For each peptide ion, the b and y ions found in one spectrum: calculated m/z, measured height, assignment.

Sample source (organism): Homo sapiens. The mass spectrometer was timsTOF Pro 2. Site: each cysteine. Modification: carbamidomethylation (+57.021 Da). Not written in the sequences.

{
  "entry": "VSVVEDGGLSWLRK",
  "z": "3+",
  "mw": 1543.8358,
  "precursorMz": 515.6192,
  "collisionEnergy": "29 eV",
  "Mz": [286.1761, 416.2980, 458.7718, 514.2871, 516.2853, 580.8066, 602.3773, 629.3141, 630.3408, 679.8750, 689.4093, 723.3910, 743.3570, 802.4934, 856.4411, 859.5148, 916.5363, 1031.5632, 1160.6058, 1259.6743],
  "RelativeIntensity": [489, 539, 667, 228, 656, 878, 622, 456, 794, 911, 567, 1000, 406, 522, 339, 406, 456, 567, 122, 395],
  "ion": ["b3+", "y3+", "y8++", "b5+", "y9++", "y10++", "y4+", "b6+", "y11++", "y12++", "y5+", "y13++", "b8+", "y6+", "b9+", "y7+", "y8+", "y9+", "y10+", "y11+"]
}

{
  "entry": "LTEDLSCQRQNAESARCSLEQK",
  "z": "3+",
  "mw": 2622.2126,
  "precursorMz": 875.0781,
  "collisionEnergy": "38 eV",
  "Mz": [459.2086, 552.2611, 659.3246, 708.8304, 1026.4709, 1083.0129, 1110.5103, 1140.5264, 1175.0315, 1205.0477, 1207.5736, 1239.0608],
  "RelativeIntensity": [463, 1000, 389, 661, 636, 420, 481, 667, 642, 821, 599, 549],
  "ion": ["b4+", "b9++", "b6+", "b12++", "y17++", "y18++", "b19++", "y19++", "b20++", "y20++", "y10+", "b21++"]
}

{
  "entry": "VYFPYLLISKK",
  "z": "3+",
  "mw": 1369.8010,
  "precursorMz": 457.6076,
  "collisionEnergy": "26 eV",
  "Mz": [475.3239, 481.3077, 507.2602, 554.8419, 588.4079, 701.4920, 783.4076, 864.5553, 961.6081, 1108.6765],
  "RelativeIntensity": [163, 899, 512, 1000, 527, 690, 628, 644, 457, 868],
  "ion": ["y4+", "y8++", "b4+", "y9++", "y5+", "y6+", "b6+", "y7+", "y8+", "y9+"]
}

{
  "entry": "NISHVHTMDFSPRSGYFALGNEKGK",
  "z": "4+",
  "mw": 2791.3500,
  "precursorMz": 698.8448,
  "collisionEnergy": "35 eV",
  "Mz": [228.1343, 332.2292, 551.2936, 575.3148, 632.3362, 745.4203, 789.4002, 816.4574, 879.4521, 915.4230, 963.5258, 988.9572, 1024.4758, 1109.5286, 1121.5391, 1126.5891, 1182.5360, 1183.6106],
  "RelativeIntensity": [1000, 699, 821, 911, 927, 984, 626, 504, 268, 545, 545, 732, 390, 650, 764, 260, 73, 398],
  "ion": ["b2+", "y3+", "b5+", "y5+", "y6+", "y7+", "b7+", "y8+", "y16++", "b16++", "y9+", "b17++", "b18++", "b20++", "y20++", "y10+", "b10+", "y11+"]
}

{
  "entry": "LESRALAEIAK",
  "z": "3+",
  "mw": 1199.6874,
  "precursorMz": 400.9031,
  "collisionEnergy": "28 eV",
  "Mz": [218.1499, 279.1557, 331.2340, 436.2716, 460.2766, 479.7876, 486.2671, 531.3137, 544.3090, 557.3042, 644.3978, 670.3882, 715.4349, 741.4254, 870.4680, 871.5359, 983.5520],
  "RelativeIntensity": [224, 118, 243, 278, 314, 363, 513, 234, 612, 352, 257, 181, 108, 549, 1000, 133, 177],
  "ion": ["y2+", "b5++", "y3+", "y8++", "y4+", "y9++", "b4+", "y5+", "y10++", "b5+", "y6+", "b6+", "y7+", "b7+", "b8+", "y8+", "b9+"]
}

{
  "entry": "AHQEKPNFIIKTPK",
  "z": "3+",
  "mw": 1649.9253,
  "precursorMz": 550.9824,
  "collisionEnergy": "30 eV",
  "Mz": [209.1033, 244.1656, 337.1619, 345.2133, 346.1797, 466.2045, 473.3082, 476.7354, 529.3239, 533.2775, 586.3923, 589.8195, 593.3713, 657.8926, 699.4763, 704.3908, 721.9219, 846.5447, 1057.6405],
  "RelativeIntensity": [420, 728, 308, 402, 361, 367, 468, 687, 456, 314, 183, 249, 556, 550, 136, 846, 1000, 503, 254],
  "ion": ["b2+", "y2+", "b3+", "y3+", "b6++", "b4+", "y4+", "b8++", "y9++", "b9++", "y5+", "b10++", "y10++", "y11++", "y6+", "b12++", "y12++", "y7+", "y9+"]
}

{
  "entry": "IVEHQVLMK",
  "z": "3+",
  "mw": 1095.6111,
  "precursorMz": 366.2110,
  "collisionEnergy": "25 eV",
  "Mz": [278.1533, 378.2153, 391.2374, 442.7366, 479.2613, 492.2708, 607.3198, 618.3643, 706.3882, 755.4233, 884.4658],
  "RelativeIntensity": [796, 822, 720, 962, 561, 630, 433, 548, 369, 1000, 542],
  "ion": ["y2+", "y6++", "y3+", "y7++", "b4+", "y8++", "b5+", "y5+", "b6+", "y6+", "y7+"]
}